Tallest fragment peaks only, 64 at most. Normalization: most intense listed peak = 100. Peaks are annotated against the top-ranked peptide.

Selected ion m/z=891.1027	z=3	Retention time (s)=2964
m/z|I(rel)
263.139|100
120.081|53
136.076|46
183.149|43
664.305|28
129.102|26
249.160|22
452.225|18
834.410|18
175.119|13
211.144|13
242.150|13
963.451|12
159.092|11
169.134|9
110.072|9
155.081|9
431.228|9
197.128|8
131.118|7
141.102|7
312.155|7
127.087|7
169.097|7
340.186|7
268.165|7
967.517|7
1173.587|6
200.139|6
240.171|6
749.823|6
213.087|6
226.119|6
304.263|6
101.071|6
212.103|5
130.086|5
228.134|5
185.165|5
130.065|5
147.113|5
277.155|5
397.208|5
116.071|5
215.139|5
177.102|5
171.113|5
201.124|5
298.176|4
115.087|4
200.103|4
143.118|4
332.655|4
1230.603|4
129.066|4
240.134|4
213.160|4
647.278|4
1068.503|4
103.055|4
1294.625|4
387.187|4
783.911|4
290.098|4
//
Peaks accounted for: 120.08 immonium F | 136.08 immonium Y | 175.12 y1+ | 228.13 internal-VAG | 249.16 a2+ | 268.17 internal-GPI | 277.16 b2+ | 332.66 y5++ | 340.19 internal-PIE | 397.21 internal-GPIE | 452.23 y3+ | 647.28 y5-NH3+ | 664.31 y5+ | 834.41 y7+ | 963.45 y8+ | 1173.59 y10+ | 1230.60 y11+ | 1294.63 b11+
Peptide candidates:
1. YIYDRC[Carbamidomethyl]PVVAGFGPIEGLPDYNR (fairly high)
PTMs: carbamidomethylation on C6
Calculated monoisotopic mass: 2670.2901 Da
Precursor mass error: -1.4 ppm
Bond coverage: 9 of 22
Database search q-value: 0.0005
Precursor neutral mass: 2670.286 Da
Residues whose order the peaks leave open: Y1-I2, Y3-G11, P14-I15, G17-L18, P19-D20, Y21-N22

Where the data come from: Taxonomy: Macrostomum lignano. Sample conditions: strain: DV1. The enzyme used for digestion was trypsin. Spectra were acquired by HCD fragmentation; the instrument was Q Exactive.